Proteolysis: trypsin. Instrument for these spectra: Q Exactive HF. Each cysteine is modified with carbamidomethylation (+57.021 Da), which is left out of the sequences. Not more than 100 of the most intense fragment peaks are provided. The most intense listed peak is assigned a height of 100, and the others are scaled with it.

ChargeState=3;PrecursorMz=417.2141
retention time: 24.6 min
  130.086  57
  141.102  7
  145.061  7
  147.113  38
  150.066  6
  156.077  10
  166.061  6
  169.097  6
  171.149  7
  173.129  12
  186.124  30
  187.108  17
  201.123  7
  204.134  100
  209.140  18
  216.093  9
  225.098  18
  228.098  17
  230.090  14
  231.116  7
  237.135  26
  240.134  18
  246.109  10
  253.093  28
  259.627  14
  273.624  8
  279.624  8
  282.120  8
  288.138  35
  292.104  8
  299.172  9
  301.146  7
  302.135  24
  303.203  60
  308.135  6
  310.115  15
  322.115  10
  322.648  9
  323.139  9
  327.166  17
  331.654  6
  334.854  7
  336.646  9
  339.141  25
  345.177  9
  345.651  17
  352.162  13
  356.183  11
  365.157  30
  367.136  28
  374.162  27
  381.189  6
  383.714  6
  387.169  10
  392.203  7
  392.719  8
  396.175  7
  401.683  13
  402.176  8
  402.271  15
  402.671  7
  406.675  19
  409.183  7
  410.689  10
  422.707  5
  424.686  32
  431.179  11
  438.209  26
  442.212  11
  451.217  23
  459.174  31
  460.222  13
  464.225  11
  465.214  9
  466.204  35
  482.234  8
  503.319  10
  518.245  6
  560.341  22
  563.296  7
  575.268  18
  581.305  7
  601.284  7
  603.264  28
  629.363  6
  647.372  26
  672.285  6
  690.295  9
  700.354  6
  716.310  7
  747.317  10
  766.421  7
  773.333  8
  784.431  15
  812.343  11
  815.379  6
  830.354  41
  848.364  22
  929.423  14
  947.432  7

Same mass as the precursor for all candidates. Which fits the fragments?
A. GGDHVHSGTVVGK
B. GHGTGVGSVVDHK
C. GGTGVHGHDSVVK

GGDHVHSGTVVGK, option A. b and y ions that find a matching peak: 20 for A, 2 for B and 3 for C.

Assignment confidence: very high
Marked peaks: y1-NH3 130.086; internal-SG 145.061; y1 147.113; internal-TV-CO 173.129; y2-H2O 186.124; y2-NH3 187.108; internal-TV 201.123; y2 204.134; internal-HV-CO 209.140; internal-HS 225.098; internal-SGT-H2O 228.098; internal-HV 237.135; internal-SGT 246.109; internal-DH 253.093; internal-HSG 282.120; b6 2+ 302.135; y3 303.203; internal-GDH 310.115; b7-H2O 2+ 336.646; a4 339.141; internal-SGTV 345.177; b7 2+ 345.651; internal-DHV 352.162; b8-H2O 2+ 365.157; b4 367.136; b8 2+ 374.162; internal-VHSG 381.189; y8-H2O 2+ 383.714; y8 2+ 392.719; y4 402.271; internal-GDHV 409.183; b9 2+ 424.686; a5 438.209; b10-H2O 2+ 465.214; b5 466.204; y5 503.319; y6 560.341; a6 575.268; b6 603.264; y7-H2O 629.363; y7 647.372; b7-H2O 672.285; b7 690.295; b8 747.317; y8-H2O 766.421; y8 784.431; b9-H2O 830.354; b9 848.364; b10-H2O 929.423; b10 947.432